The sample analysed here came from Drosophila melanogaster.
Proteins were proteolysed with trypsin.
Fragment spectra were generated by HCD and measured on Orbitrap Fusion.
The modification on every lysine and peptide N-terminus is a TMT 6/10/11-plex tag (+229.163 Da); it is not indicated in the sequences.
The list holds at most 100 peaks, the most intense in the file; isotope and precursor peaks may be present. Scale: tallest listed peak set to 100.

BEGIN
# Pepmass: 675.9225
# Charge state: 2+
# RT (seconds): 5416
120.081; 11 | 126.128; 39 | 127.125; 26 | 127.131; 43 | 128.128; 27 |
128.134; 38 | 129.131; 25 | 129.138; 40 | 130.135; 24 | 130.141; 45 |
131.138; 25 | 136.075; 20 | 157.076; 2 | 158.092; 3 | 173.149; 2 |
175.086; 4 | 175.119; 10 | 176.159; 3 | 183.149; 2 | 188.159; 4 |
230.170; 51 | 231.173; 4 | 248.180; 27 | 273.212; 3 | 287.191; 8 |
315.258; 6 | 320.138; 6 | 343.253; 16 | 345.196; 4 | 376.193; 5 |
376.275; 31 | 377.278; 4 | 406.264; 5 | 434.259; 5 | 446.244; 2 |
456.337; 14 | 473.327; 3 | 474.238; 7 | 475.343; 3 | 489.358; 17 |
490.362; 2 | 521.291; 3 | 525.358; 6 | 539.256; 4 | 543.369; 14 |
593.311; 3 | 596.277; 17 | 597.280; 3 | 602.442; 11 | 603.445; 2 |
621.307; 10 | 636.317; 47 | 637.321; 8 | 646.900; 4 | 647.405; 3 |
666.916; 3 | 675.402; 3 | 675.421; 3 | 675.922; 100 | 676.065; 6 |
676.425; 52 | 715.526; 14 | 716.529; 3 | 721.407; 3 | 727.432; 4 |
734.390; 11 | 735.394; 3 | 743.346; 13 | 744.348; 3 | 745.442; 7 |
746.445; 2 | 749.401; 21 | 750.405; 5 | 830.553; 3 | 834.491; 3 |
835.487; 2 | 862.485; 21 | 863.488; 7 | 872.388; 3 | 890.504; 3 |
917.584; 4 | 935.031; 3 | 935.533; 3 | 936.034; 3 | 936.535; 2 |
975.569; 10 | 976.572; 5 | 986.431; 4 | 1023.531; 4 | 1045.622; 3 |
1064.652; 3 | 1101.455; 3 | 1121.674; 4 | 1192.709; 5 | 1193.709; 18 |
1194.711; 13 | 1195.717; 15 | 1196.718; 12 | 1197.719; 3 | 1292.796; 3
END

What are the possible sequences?
GFSDIIIK
Probability correct: 99%

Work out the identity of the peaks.
675.92 [prec^2] | 676.43 [prec^2 13C] | 230.17 [cleaved tag] | 636.32 [b4] | 130.14 [reporter ion] | 127.13 [reporter ion] | 129.14 [reporter ion] | 126.13 [reporter ion] | 128.13 [reporter ion] | 376.28 [y1] | 128.13 [reporter ion] | 127.13 [reporter ion] | 129.13 [reporter ion] | 131.14 [reporter ion] | 130.14 [reporter ion] | 862.49 [b6] | 749.40 [b5] | 489.36 [y2] | 715.53 [y4] | 602.44 [y3] | 120.08 [Imm-F] | 975.57 [b7] | 287.19 [b1] | 637.32 [b4 13C] | 863.49 [b6 13C] | 434.26 [b2] | 750.41 [b5 13C] | 406.26 [a2] | 976.57 [b7 13C] | 917.58 [y6] | 377.28 [y1 13C] | 231.17 [cleaved tag 13C] | 721.41 [a5] | 716.53 [y4 13C] | 834.49 [a6] | 666.92 [prec-18^2] | 830.55 [y5] | 521.29 [b3] | 1064.65 [y7] | 490.36 [y2 13C] | 835.49 [a6 13C] | 603.45 [y3 13C]

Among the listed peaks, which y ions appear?
y1, y2, y3, y4, y5, y6 and y7.